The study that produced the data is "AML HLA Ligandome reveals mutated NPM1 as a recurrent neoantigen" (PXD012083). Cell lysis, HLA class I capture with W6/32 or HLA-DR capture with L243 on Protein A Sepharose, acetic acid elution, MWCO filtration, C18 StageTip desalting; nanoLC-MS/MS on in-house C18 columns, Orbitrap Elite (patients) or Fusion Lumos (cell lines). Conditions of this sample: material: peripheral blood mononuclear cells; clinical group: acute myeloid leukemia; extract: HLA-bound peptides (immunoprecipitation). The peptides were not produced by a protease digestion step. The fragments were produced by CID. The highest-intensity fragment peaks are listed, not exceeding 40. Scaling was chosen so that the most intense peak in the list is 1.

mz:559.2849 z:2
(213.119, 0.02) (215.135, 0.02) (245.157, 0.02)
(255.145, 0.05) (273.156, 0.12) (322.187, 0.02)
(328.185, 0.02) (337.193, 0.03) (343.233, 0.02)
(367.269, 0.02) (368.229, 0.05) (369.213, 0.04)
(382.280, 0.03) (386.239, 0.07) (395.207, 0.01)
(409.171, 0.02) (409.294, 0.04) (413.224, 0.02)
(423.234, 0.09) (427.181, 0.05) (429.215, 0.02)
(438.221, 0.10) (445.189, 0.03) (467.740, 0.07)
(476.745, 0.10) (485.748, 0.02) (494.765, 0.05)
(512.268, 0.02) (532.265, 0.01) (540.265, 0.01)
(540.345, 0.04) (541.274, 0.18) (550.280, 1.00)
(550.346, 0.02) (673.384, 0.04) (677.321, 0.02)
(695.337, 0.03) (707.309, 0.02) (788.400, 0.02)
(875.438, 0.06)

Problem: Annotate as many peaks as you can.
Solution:
a2+: 215.135
y2+: 322.187
y5-H2O++: 328.185
y5++: 337.193
y3+: 423.234
b4-H2O+: 427.181
y7-H2O++: 429.215
y7++: 438.221
b4+: 445.189
b8-H2O++: 467.740
b8++: 476.745
y8++: 494.765
b5-H2O+: 540.265
prec-H2O++: 550.280
y5+: 673.384
b6-H2O+: 677.321
b6+: 695.337
y6+: 788.400
y7+: 875.438

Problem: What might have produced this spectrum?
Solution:
* ELSDIHTRF [99%]